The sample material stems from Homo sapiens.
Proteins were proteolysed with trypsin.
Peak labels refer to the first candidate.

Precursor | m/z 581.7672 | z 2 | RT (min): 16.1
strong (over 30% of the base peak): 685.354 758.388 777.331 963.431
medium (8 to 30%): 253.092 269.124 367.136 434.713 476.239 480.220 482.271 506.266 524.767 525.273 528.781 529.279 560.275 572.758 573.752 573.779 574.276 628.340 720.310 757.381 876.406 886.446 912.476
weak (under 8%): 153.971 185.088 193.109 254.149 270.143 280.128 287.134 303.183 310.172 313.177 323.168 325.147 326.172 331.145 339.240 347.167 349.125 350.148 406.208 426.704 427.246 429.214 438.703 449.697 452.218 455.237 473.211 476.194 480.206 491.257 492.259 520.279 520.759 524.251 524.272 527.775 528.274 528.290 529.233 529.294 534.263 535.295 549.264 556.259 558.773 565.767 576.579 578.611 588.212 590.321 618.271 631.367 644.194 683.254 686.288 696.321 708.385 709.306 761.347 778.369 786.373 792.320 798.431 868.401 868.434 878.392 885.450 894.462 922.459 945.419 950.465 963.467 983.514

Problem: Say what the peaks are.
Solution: 347.17 y3 +DGR; 560.28 y5 +NV; 720.31 y6 +C(cam); 777.33 y7 +G; 876.41 y8 +V; 438.70 y8++; 963.43 y9 +S; 287.13 b3 +AQS; 429.21 y4-NH3; 945.42 y9-H2O; 473.21 y9-H2O++; 269.12 b3-H2O; 572.76 prec-H2O++

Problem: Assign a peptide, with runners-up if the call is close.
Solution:
1. AQSVGC(cam)NVDGR (prob. 99%)

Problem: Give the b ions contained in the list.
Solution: b3.

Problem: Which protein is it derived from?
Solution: Large ribosomal subunit protein uL11 (RPL12, P30050), residues 136 to 146.